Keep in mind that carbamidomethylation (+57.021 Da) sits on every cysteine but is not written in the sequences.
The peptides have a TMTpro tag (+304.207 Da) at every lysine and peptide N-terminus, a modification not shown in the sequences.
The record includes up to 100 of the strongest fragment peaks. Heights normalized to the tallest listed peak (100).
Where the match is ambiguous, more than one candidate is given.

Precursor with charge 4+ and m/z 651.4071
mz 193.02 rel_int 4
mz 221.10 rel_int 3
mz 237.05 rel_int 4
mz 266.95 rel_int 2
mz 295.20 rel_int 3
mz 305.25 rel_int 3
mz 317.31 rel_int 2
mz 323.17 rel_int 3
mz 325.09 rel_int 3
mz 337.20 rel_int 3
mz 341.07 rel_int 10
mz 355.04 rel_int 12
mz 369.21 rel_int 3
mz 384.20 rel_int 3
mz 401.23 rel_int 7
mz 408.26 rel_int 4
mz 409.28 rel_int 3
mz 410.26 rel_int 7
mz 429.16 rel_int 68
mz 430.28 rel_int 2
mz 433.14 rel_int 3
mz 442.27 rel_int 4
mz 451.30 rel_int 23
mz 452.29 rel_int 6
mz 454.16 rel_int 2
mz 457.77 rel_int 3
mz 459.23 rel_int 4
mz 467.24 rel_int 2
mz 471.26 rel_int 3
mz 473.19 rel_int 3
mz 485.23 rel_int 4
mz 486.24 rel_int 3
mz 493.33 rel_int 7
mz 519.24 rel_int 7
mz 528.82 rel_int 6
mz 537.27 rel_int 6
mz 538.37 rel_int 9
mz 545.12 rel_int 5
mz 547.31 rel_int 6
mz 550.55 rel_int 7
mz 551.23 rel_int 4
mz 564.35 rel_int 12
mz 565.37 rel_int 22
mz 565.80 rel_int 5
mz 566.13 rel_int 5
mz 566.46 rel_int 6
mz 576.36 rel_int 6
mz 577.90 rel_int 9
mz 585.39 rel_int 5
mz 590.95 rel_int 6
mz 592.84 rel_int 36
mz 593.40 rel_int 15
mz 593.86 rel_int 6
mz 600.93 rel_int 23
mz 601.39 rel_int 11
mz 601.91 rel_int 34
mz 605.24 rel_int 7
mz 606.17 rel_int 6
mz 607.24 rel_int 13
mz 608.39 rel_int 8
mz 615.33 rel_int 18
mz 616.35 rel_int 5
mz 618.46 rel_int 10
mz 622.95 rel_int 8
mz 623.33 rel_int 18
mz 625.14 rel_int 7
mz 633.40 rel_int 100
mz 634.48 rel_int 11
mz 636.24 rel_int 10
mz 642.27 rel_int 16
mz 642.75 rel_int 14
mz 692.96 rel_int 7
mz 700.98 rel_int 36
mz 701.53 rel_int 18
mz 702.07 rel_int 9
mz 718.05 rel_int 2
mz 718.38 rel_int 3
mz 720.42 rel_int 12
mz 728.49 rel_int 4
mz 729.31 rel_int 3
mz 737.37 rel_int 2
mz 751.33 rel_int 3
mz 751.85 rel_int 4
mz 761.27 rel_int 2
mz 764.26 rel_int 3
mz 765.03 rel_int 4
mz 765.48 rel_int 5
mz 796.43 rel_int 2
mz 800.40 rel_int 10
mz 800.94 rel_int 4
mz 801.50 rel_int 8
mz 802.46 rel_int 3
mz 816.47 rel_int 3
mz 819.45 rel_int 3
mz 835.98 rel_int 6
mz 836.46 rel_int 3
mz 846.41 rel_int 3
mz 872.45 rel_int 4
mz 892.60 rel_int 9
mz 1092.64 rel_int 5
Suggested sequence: LIDTVVLAAVTGAAALPLGTK
Confidence: 90%
Close rivals: nothing close
PTMs: only the fixed ones
Chemical formula: C107[13C]14H210N24[15N]4O33
Theoretical neutral mass: 2601.5966 Da
Precursor mass error: +1.0 ppm
Bonds covered: 7 of 20
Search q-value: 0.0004
Stretches of unproven order: L1-V5, V6-A8, V10-T11, G12-A14, A15-L16, P17-T20
Identified fragments: 451.30 (y1); 819.45 (y5); 601.91 (y10++); 846.41 (b5); 565.37 (b8++); 600.93 (b9++); 700.98 (b11++); 800.40 (b14++); 892.60 (b16++); 592.84 (y10-H2O++); 720.42 (b12-H2O++); 618.46 (a3); 452.29 (y1 isotope)

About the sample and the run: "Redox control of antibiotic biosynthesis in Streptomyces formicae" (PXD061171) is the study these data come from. Biological source: Streptomyces formicae. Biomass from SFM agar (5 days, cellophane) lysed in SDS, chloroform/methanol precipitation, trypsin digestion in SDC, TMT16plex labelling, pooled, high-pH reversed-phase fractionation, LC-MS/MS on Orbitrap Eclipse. Sample details: material: whole-cell biomass; medium: SFM agar; time: 5 days growth. Enzymatic digestion was performed using trypsin. Instrument and fragmentation method: Orbitrap Eclipse, CID. Fragment m/z values are accurate only to about 0.5.